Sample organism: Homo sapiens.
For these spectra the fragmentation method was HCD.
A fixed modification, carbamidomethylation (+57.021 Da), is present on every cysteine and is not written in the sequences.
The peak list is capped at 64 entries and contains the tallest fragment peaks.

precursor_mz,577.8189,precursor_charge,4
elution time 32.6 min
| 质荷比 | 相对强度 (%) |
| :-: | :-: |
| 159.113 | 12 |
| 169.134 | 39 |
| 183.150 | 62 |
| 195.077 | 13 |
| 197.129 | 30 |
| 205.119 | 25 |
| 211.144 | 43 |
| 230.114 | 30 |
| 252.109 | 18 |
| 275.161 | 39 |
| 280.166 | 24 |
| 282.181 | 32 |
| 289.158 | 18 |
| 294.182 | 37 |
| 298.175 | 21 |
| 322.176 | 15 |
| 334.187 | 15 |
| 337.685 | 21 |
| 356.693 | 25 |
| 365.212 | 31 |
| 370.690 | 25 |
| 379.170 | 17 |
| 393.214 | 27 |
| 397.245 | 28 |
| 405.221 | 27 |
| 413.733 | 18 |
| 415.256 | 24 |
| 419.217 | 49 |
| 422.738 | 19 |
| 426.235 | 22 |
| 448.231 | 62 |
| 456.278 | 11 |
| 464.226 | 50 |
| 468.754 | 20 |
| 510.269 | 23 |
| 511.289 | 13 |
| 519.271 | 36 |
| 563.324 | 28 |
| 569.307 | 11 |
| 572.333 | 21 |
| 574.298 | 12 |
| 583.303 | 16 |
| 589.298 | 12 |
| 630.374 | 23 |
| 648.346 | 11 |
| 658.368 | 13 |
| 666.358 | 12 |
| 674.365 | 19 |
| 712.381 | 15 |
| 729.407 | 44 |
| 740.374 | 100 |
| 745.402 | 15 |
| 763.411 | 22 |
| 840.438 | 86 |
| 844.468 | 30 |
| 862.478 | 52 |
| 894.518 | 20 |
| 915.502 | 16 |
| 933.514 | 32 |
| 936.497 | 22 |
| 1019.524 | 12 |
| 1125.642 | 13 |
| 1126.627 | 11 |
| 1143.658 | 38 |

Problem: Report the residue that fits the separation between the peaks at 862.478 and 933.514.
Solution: The residue mass of alanine (A) is 71.037, which matches the gap of 71.036.

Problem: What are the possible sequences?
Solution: PTHQIYPVTQPLAPVHNPISV
Probability correct: 99%

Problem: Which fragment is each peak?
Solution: 205.119 y2; 415.256 y4; 666.358 y6; 862.478 y8; 933.514 y9; 1143.658 y11; 572.333 y11++; 464.226 b4; 289.158 b5++; 740.374 b6; 370.690 b6++; 419.217 b7++; 936.497 b8; 468.754 b8++; 519.271 b9++; 583.303 b10++; 397.245 y4-H2O; 511.289 y5-H2O; 648.346 y6-H2O; 844.468 y8-H2O; 422.738 y8-H2O++; 915.502 y9-H2O; 1125.642 y11-H2O; 1126.627 y11-NH3; 563.324 y11-H2O++; 1019.524 b9-H2O; 510.269 b9-H2O++; 574.298 b10-H2O++; 763.411 b14-H2O++; 712.381 a6; 169.134 int. PV-CO; 183.150 int. PL-CO; 197.129 int. PV; 211.144 int. PL; 230.114 int. TQ; 252.109 int. HN; 280.166 int. PVT-H2O; 282.181 int. PLA; 298.175 int. PVT; 334.187 int. PVH; 426.235 int. PVTQ; 448.231 int. PVHN; 658.368 int. PVHNPI

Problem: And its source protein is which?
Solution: Beta-casein (CSN2, P05814), residues 206 to 226.

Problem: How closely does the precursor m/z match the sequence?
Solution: Theoretical m/z = 577.8167, thus error = +3.9 ppm.

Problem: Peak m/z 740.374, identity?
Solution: m/z 740.374 = b6; the first 6 residues (PTHQIY), charge 1+.

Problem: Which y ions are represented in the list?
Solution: y2, y4, y6, y8, y9 and y11.